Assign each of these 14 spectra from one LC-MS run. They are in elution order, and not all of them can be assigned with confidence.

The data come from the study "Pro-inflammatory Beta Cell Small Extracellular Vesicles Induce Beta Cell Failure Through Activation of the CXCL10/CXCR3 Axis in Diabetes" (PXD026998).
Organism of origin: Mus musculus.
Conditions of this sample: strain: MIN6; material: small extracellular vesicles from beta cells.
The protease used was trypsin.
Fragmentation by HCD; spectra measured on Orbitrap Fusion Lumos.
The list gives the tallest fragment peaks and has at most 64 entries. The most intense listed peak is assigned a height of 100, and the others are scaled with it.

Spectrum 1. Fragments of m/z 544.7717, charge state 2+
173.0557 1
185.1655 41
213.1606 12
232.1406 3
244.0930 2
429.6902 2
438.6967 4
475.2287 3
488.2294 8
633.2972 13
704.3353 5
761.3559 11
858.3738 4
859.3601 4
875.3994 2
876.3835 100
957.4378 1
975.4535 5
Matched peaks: 232.1406 (y2 +GR), 475.2287 (y4 +NE), 633.2972 (y6 +SA), 704.3353 (y7 +A), 761.3559 (y8 +G), 876.3835 (y9 +N[Deamidated]), 438.6967 (y9++), 975.4535 (y10 +V), 488.2294 (y10++), 213.1606 (b2 +LV), 858.3738 (y9-H2O), 859.3601 (y9-NH3), 429.6902 (y9-H2O++), 957.4378 (y10-H2O), 185.1655 (a2), 173.0557 (internal N[Deamidated]G), 244.0930 (internal NE)
Interpretation: LVN[Deamidated]GASANEGR
Certainty: 99%

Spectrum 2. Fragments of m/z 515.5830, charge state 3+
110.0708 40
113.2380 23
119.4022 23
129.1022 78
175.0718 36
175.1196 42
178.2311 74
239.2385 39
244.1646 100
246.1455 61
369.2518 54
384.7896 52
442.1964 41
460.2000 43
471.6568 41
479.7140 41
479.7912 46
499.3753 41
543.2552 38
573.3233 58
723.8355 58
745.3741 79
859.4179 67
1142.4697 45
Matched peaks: 244.1646 (y2 +PK), 573.3233 (y5 +SEL), 745.3741 (y7 +GD), 859.4179 (y8 +N), 460.2000 (b4), 129.1022 (y1-H2O), 442.1964 (b4-H2O), 175.0718 (a2)
Interpretation: DSKEPQNGDSELPK picked at isotope +1
Certainty: 90%

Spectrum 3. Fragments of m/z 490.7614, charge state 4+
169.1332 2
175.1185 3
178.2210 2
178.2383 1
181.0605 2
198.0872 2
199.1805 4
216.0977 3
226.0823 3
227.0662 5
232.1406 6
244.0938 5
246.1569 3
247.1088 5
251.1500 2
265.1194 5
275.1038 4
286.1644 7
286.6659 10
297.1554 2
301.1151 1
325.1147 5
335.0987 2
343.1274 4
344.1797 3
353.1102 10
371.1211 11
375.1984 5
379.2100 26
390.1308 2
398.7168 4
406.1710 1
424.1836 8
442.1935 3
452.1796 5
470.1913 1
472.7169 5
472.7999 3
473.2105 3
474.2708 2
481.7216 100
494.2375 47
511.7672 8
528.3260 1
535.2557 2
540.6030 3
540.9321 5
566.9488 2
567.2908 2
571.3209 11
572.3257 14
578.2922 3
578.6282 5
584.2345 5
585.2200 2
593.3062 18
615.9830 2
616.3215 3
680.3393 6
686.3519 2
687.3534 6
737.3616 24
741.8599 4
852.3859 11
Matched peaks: 175.1185 (y1 +R), 528.3260 (y4 +KQP), 398.7168 (y6++ +HM), 511.7672 (y8++ +PE), 741.8599 (y13++), 540.6030 (y14+++ +H), 578.2922 (y15+++ +L), 615.9830 (y16+++ +I), 567.2908 (y9-NH3++), 199.1805 (a2), 578.6282 (y15+++ 13C), 616.3215 (y16+++ 13C)
Interpretation: LILHGTSSQPEHMKQPR picked at isotope +1
Certainty: 60%
Also possible: something unlisted (40%)

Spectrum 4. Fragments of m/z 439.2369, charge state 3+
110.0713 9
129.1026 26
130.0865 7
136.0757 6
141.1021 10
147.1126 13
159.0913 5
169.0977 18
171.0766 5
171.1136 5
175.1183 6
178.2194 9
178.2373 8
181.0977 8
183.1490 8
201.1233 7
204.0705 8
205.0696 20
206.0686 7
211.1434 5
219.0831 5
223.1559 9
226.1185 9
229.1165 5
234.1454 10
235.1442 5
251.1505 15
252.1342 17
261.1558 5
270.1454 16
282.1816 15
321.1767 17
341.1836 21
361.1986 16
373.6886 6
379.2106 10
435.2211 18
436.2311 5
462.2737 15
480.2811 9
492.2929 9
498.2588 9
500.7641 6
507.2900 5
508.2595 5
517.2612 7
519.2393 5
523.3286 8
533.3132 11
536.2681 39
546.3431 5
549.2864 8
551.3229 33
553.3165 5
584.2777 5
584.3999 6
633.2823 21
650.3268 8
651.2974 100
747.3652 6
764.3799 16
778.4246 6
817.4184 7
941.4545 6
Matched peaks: 147.1126 (y1 +K), 234.1454 (y2 +S), 321.1767 (y3 +S), 435.2211 (y4 +N), 536.2681 (y5 +T), 651.2974 (y6 +D), 764.3799 (y7 +L), 517.2612 (y10++ +PTA), 169.0977 (b2 +AP), 282.1816 (b3 +I), 480.2811 (b5 +PT), 551.3229 (b6 +A), 129.1026 (y1-H2O), 130.0865 (y1-NH3), 519.2393 (y5-NH3), 633.2823 (y6-H2O), 373.6886 (y7-H2O++), 508.2595 (y10-H2O++), 462.2737 (b5-H2O), 533.3132 (b6-H2O), 141.1021 (a2), 523.3286 (a6), 183.1490 (internal PI-CO), 201.1233 (internal LD-CO), 211.1434 (internal PI), 229.1165 (internal LD), 252.1342 (internal PTA-H2O), 270.1454 (internal PTA), 498.2588 (internal PTALD)
Interpretation: APIPTALDTNSSK picked at isotope +1
Certainty: 99%

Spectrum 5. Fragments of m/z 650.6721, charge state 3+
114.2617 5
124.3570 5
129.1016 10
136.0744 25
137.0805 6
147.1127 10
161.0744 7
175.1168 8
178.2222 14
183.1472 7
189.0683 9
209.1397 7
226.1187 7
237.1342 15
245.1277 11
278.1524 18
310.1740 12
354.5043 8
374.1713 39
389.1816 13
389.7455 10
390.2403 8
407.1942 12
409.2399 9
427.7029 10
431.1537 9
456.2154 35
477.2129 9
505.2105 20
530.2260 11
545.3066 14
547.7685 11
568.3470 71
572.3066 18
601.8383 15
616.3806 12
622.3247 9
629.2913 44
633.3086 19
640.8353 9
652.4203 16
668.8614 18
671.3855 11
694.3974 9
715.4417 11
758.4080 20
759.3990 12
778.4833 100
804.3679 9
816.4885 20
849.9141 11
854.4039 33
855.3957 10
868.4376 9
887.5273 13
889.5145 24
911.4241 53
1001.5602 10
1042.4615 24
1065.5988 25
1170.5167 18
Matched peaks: 147.1127 (y1 +K), 568.3470 (y6), 778.4833 (y8 +PL), 389.7455 (y8++), 629.2913 (b5), 854.4039 (b7 +PQ), 427.7029 (b7++), 911.4241 (b8 +G), 456.2154 (b8++), 1042.4615 (b9 +M), 1170.5167 (b10 +Q), 129.1016 (y1-H2O), 889.5145 (y9-NH3), 161.0744 (internal GM-CO), 189.0683 (internal GM), 226.1187 (internal PQ)
Interpretation: REVEDPQGMQPLPPAGVK picked at isotope +2
Certainty: 90%

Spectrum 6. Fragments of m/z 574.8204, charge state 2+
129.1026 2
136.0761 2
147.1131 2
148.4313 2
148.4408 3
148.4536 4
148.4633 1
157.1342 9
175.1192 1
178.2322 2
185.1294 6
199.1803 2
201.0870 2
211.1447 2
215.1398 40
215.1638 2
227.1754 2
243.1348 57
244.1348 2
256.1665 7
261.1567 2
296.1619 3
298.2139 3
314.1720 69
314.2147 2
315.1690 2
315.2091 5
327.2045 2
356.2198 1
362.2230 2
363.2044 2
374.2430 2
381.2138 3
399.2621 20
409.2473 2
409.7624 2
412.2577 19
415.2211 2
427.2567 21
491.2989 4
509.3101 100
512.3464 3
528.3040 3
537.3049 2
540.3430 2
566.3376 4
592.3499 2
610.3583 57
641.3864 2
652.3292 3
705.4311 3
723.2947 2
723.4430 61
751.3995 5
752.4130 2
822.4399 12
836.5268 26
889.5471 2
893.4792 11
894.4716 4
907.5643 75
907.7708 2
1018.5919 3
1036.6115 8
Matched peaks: 147.1131 (y1 +K), 261.1567 (y2 +N), 374.2430 (y3 +I), 537.3049 (y4 +Y), 652.3292 (y5 +D), 751.3995 (y6 +V), 822.4399 (y7 +A), 893.4792 (y8 +A), 256.1665 (b3 +AAL), 327.2045 (b4 +A), 129.1026 (y1-H2O), 136.0761 (Y immonium)
Interpretation: AALAAVDYINK
Certainty: 90%

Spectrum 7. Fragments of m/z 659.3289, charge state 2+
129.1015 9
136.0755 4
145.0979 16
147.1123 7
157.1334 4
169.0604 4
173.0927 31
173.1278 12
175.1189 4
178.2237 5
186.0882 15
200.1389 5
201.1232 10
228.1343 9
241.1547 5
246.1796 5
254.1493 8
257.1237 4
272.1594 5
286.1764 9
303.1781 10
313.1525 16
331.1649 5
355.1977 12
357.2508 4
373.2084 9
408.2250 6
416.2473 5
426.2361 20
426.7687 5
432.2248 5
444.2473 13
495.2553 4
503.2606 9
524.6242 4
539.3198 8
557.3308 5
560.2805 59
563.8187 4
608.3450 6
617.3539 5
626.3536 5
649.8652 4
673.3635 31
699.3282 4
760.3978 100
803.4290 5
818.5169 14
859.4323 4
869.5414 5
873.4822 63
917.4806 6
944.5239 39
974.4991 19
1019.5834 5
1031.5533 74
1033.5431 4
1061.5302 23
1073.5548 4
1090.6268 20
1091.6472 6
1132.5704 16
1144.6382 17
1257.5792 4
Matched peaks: 147.1123 (y1 +K), 246.1796 (y2 +V), 617.3539 (y5 +EEL), 803.4290 (y6 +W), 917.4806 (y7 +N), 974.4991 (y8 +G), 1061.5302 (y9 +S), 1132.5704 (y10 +A), 186.0882 (b2 +AN), 257.1237 (b3 +A), 129.1015 (y1-H2O), 169.0604 (b2-NH3)
Interpretation: ANASGNWEELVK
Certainty: 90%

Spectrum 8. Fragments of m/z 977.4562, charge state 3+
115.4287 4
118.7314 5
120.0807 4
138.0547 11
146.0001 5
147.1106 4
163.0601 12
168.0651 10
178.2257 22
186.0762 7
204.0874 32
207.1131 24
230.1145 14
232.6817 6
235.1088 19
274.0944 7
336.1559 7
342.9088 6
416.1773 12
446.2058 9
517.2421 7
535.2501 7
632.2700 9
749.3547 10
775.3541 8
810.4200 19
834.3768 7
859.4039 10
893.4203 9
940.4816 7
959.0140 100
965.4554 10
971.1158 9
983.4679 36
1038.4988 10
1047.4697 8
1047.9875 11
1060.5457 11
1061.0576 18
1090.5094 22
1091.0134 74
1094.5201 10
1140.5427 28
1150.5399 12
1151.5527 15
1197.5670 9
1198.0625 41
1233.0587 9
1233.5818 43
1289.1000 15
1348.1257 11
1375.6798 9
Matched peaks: 147.1106 (y1 +K), 810.4200 (y8), 1150.5399 (y12), 983.4679 (y19++), 1047.4697 (y20++ +Q), 1091.0134 (y21++ +S), 1140.5427 (y22++ +V), 1198.0625 (y23++ +D), 1233.5818 (y24++ +A), 1348.1257 (y26++ +TQ), 235.1088 (b2 +SF), 336.1559 (b3 +T), 535.2501 (b5 +QA), 749.3547 (b7 +DV), 1038.4988 (y20-H2O++), 1289.1000 (y25-NH3++), 446.2058 (b4-H2O), 517.2421 (b5-H2O), 632.2700 (b6-H2O), 207.1131 (a2), 971.1158 (precursor-H2O+++), 230.1145 (internal TQ), 416.1773 (internal TQAD), 120.0807 (F immonium), 1151.5527 (y12 13C)
Interpretation: SFTQADVSQGQ[Deamidated]IEYSHGPGEPGGSFAFK picked at isotope +1
Certainty: 55%
Also possible: SFTQADVSQGQIEYSHGPGEPGGSFAFK picked at isotope +2 (20%); SFTQADVSQ[Deamidated]GQIEYSHGPGEPGGSFAFK picked at isotope +1 (10%)
The extra dalton could be deamidation or an isotope peak.

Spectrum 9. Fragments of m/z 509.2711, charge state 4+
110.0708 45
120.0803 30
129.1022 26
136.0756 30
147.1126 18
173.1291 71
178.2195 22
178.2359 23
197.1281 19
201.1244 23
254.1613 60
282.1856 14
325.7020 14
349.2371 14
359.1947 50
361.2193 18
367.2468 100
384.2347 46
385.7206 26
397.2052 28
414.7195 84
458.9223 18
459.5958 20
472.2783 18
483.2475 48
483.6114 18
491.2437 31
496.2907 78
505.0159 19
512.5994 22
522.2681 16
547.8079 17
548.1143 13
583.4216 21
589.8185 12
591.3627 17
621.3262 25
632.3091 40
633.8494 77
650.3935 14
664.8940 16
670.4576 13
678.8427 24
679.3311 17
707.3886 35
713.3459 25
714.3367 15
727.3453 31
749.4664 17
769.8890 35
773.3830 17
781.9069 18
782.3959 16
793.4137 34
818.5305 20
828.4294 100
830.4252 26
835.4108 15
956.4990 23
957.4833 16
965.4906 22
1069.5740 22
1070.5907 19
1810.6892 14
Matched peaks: 147.1126 (y1 +K), 359.1947 (y3 +PD), 472.2783 (y4 +L), 632.3091 (y5 +C[Carbamidomethyl]), 828.4294 (y7 +PV), 414.7195 (y7++), 965.4906 (y8 +H), 483.2475 (y8++), 621.3262 (y10++ +YI), 678.8427 (y11++ +D), 713.3459 (y12++ +S[Dehydrated]), 769.8890 (y13++ +L), 254.1613 (b2 +RP), 367.2468 (b3 +I), 496.2907 (b4 +E), 793.4137 (b7 +LS[Dehydrated]D), 956.4990 (b8 +Y), 1069.5740 (b9 +I), 781.9069 (b13++), 129.1022 (y1-H2O), 349.2371 (b3-H2O), 591.3627 (b5-H2O), 773.3830 (b13-NH3++), 505.0159 (precursor-NH3++++), 197.1281 (internal PV), 110.0708 (H immonium), 136.0756 (Y immonium)
Interpretation: RPIELS[Dehydrated]DYIHPVC[Carbamidomethyl]LPDK
Certainty: 65%
Also possible: RPIELSD[Dehydrated]YIHPVC[Carbamidomethyl]LPDK (20%); something unlisted (15%)
The doubt is over which residue is modified.

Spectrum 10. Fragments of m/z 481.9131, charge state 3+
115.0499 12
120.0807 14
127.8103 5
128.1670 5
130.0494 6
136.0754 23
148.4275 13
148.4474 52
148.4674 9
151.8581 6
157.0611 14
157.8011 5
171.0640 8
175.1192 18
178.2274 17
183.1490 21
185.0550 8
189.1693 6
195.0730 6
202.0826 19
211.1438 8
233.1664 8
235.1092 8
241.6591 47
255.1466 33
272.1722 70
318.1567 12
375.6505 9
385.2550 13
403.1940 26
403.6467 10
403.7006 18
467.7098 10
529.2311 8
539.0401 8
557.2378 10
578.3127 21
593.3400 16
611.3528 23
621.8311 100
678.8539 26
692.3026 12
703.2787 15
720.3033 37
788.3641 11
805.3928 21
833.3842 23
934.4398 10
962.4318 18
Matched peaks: no assignments
Interpretation: unidentified

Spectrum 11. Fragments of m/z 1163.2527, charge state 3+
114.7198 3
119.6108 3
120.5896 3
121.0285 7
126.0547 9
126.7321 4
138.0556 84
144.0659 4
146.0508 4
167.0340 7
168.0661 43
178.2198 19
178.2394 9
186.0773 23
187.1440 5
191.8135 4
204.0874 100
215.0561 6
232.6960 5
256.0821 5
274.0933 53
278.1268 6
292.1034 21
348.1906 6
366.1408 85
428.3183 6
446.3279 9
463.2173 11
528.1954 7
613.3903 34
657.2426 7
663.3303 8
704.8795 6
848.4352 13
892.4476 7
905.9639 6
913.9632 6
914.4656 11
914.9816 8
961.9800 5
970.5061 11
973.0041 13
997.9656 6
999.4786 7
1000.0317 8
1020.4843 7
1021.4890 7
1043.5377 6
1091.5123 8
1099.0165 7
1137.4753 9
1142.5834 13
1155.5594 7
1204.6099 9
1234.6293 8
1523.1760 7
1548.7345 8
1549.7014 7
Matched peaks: 348.1906 (y4), 463.2173 (y5 +N[Deamidated]), 663.3303 (y7 +SL), 1020.4843 (y10 +EEV), 1091.5123 (y11 +A), 1204.6099 (y12 +L), 1548.7345 (y16), 704.8795 (b13++), 848.4352 (b16++ +TAD), 913.9632 (b17++ +M), 970.5061 (b18++ +L), 1142.5834 (b22++), 1234.6293 (b24++ +LA), 961.9800 (b18-NH3++), 187.1440 (a2), 914.4656 (b17++ 13C), 1021.4890 (y10 13C)
Interpretation: TIGTKPVAHIDQFTADMLGSAELAEEVSLN[Deamidated]GSGK
Certainty: 80%
Also possible: something unlisted (20%)

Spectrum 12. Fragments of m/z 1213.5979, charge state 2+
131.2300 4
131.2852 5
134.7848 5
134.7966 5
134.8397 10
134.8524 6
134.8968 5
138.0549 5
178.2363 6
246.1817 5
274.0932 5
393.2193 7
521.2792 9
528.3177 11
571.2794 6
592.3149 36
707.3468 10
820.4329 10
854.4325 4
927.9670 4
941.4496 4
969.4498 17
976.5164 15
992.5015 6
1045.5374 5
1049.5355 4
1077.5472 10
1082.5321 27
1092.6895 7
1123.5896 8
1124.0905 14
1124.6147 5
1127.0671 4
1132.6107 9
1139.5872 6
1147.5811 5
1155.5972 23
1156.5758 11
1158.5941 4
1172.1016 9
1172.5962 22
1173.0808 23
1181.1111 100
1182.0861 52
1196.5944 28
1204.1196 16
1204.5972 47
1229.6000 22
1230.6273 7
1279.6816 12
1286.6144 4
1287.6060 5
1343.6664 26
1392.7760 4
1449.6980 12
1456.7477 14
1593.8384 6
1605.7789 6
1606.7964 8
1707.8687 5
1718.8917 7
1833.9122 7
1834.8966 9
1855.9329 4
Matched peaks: 246.1817 (y2 +VK), 393.2193 (y3 +M[Oxidation]), 521.2792 (y5 +GA), 592.3149 (y6 +A), 707.3468 (y7 +D), 820.4329 (y8 +L), 976.5164 (y10 +GV), 1139.5872 (y11 +Y), 1196.5944 (y12 +G), 1343.6664 (y13 +F), 1456.7477 (y14 +L), 1593.8384 (y15 +H), 1707.8687 (y16 +N), 854.4325 (y16++), 927.9670 (y17++ +F), 992.5015 (y18++ +E), 1077.5472 (y20++ +GL), 1127.0671 (y21++ +V), 1155.5972 (y22++ +G), 571.2794 (b6), 969.4498 (b9 +FNH), 1082.5321 (b10 +L), 1229.6000 (b11 +F), 1286.6144 (b12 +G), 1449.6980 (b13 +Y), 1605.7789 (b15 +GV), 1718.8917 (b16 +L), 1833.9122 (b17 +D), 528.3177 (y6-CH4SO), 1132.6107 (y12-CH4SO), 1279.6816 (y13-CH4SO), 1123.5896 (y22-CH4SO++), 941.4496 (a9), 1181.1111 (precursor-CH4SO++), 1204.1196 (precursor-H2O++), 1204.5972 (precursor-NH3++), 1124.0905 (y22-CH4SO++ 13C)
Interpretation: N[Deamidated]GVGLEFNHLFGYGVLDAGAM[Oxidation]VK picked at isotope +1
Certainty: 90%

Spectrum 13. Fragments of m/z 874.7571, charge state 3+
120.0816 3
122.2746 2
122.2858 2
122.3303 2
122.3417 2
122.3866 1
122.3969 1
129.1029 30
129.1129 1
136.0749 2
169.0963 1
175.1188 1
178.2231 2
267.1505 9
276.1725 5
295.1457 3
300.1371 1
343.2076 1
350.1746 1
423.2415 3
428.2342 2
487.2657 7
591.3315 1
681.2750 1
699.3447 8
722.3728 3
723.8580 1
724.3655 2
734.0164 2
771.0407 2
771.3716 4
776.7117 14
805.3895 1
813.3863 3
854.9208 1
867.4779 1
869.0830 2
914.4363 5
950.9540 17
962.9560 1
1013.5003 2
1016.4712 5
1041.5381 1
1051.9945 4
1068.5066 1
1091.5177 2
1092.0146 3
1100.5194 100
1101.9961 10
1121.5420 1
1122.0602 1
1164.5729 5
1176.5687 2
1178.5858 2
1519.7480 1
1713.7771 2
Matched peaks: 175.1188 (y1 +R), 343.2076 (y3 +PA), 487.2657 (y5 +GS), 699.3447 (y7 +PD), 350.1746 (y7++), 813.3863 (y8 +N), 914.4363 (y9 +T), 1013.5003 (y10 +V), 1176.5687 (y11 +Y), 1519.7480 (y14 +LMV), 950.9540 (y17++ +PFD[Cation:Na]), 1016.4712 (y18++ +M), 1051.9945 (y19++ +A), 1100.5194 (y20++ +P), 734.0164 (y20+++), 1164.5729 (y21++ +K), 776.7117 (y21+++), 295.1457 (b2 +FF), 423.2415 (b3 +K), 591.3315 (b5 +PA), 722.3728 (b6 +M), 723.8580 (b12++), 805.3895 (b13++ +Y), 854.9208 (b14++ +V), 1068.5066 (b18++), 1091.5177 (y20-H2O++), 1092.0146 (y20-NH3++), 267.1505 (a2), 869.0830 (precursor-NH3+++), 169.0963 (internal PA), 276.1725 (internal FK), 300.1371 (internal PAM), 428.2342 (internal KPAM), 681.2750 (internal PAMPFD[Cation:Na]), 120.0816 (F immonium), 129.1129 (R immonium), 136.0749 (Y immonium), 724.3655 (b12++ 13C)
Interpretation: FFKPAMPFDLMVYVTNPDGSPAR + a sodium ion in place of a proton (+21.982 Da) (site open)
Certainty: 90%

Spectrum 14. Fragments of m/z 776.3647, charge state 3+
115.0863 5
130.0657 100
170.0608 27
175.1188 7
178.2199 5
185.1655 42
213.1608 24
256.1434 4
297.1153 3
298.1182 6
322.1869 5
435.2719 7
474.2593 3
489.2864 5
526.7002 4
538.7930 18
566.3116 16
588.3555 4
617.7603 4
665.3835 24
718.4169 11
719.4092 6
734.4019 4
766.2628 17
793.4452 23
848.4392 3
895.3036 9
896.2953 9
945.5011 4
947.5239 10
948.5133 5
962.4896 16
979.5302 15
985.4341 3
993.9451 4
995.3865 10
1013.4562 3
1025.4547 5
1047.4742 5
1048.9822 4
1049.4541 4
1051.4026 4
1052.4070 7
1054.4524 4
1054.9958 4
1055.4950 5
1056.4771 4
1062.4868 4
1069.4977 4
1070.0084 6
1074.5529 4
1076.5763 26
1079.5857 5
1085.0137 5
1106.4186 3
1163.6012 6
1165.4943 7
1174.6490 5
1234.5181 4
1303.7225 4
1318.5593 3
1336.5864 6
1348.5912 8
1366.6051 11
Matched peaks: 175.1188 (y1 +R), 322.1869 (y2 +F), 435.2719 (y3 +L), 566.3116 (y4 +M), 665.3835 (y5 +V), 793.4452 (y6 +Q), 979.5302 (y7 +W), 1076.5763 (y8 +P), 538.7930 (y8++), 1163.6012 (y9 +S), 213.1608 (b2 +IV), 766.2628 (b7), 895.3036 (b8 +E), 1051.4026 (b10 +VG), 962.4896 (y7-NH3), 1049.4541 (y18-NH3++), 185.1655 (a2)
Interpretation: IVEGQDAEVGLSPWQVMLFR, carrying an iron(III) ion in place of three protons (+52.911 Da) at an undetermined site
Certainty: 90%